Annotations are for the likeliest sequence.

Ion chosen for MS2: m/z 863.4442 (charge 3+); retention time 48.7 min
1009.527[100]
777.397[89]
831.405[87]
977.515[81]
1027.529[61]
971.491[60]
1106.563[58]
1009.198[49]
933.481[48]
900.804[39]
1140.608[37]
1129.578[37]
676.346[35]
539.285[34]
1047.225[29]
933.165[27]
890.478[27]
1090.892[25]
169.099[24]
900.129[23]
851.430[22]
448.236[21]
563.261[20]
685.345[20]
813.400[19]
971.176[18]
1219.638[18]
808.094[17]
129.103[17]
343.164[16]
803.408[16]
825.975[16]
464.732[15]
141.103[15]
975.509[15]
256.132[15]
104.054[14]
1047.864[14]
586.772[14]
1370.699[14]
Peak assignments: Imm-M = 104.054, internal LND = 343.164, y4 = 448.236, b8++ = 464.732, internal PVLND = 539.285, y5 = 563.261, y6 = 676.346, b12++ = 685.345, y7 = 777.397, a7 = 803.408, b7-H2O = 813.400, b7 = 831.405, y8 = 890.478, y9 = 977.515, b9-H2O = 1009.527, b9 = 1027.529, y10 = 1106.563, b10 = 1140.608, y11 = 1219.638
Proposed peptide: EFDRPSVPVLNDLESLTLDMAAR (high)
Mods: none
Molecular formula: C112H182N30O38S
Theoretical neutral mass: 2587.2952 Da
Precursor mass error: +6.0 ppm
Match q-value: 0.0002
From protein: Formate dehydrogenase accessory protein FdhE (C3Y92_09230, A0A4P6HKE5)
Order not fixed by the main ion series: E1-V7, N11-D12, M20-R23

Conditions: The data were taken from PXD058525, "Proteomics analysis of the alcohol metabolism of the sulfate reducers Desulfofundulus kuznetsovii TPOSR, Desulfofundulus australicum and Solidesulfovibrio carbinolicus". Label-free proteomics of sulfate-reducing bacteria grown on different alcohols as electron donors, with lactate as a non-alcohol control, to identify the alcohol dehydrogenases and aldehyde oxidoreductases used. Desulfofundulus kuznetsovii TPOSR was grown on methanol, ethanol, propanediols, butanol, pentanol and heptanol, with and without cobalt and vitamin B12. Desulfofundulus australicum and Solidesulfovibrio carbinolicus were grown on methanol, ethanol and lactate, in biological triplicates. Experimental condition: material: cells; genotype: wild type; treatment: electron donor: ethanol; dose: 20 mM; medium: sulfate basal medium with cobalt and vitamin B12; time: mid-exponential phase. The peptides result from digestion with trypsin. MS instrument: Orbitrap Exploris 480 | fragmentation: HCD.